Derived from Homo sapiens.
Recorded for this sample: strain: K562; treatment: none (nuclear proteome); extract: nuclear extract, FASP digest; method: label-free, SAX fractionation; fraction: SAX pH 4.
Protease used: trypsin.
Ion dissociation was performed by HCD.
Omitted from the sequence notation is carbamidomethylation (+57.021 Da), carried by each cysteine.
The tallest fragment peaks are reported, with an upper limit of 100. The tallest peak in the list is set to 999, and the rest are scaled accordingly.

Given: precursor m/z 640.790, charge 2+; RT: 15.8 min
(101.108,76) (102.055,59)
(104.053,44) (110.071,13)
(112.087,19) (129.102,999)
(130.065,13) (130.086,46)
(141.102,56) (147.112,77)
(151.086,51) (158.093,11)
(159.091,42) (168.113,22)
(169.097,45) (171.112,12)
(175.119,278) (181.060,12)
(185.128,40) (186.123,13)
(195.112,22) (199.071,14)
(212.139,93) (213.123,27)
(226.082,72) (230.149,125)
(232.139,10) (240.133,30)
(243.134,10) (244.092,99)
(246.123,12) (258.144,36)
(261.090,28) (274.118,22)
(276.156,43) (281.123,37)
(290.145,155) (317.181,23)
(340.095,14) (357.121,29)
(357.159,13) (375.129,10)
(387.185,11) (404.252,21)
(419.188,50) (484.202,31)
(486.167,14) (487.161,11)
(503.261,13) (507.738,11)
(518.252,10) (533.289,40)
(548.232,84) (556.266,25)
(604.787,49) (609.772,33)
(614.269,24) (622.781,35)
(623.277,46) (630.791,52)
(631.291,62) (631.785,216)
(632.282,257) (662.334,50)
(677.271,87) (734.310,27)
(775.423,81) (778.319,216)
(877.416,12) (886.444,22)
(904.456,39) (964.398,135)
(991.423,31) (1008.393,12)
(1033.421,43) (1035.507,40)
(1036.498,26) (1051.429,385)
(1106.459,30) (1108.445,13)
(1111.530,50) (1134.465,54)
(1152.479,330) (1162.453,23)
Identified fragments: [(101.108, "a(1)"), (102.055, "imm. E"), (112.087, "imm. R-NH3"), (158.093, "y(1)-NH3"), (159.091, "imm. W"), (175.119, "y(1)"), (212.139, "b(2)-H2O"), (213.123, "b(2)-NH3"), (230.149, "b(2)"), (246.123, "int. SW-CO"), (274.118, "int. SW"), (290.145, "y(2)"), (317.181, "b(3)"), (419.188, "y(3)"), (503.261, "b(4)"), (548.232, "y(4)"), (631.785, "prec-H2O(2+)"), (632.282, "prec-NH3(2+)"), (677.271, "y(5)"), (778.319, "y(6)"), (964.398, "y(7)"), (1033.421, "y(8)-H2O"), (1051.429, "y(8)"), (1106.459, "b(9)"), (1134.465, "y(9)-H2O"), (1152.479, "y(9)")]
Potential peptides:
  KTSWTEEEDR [secure]
Calculated mass: 1279.5681 Da
Protein match: Transcriptional activator Myb (MYB, P10242)
Location: 144-153
Protein's organism: Homo sapiens
Residues the ladder does not order: none
Apparently also in the isolation window: ENMELEEKEK/2 at m/z 639.80, with y(1) 147.112, b(2) 244.092, y(2) 276.156, y(3) 404.252, y(4) 533.289, y(5) 662.334, y(6) 775.423, y(7) 904.456, y(8) 1035.507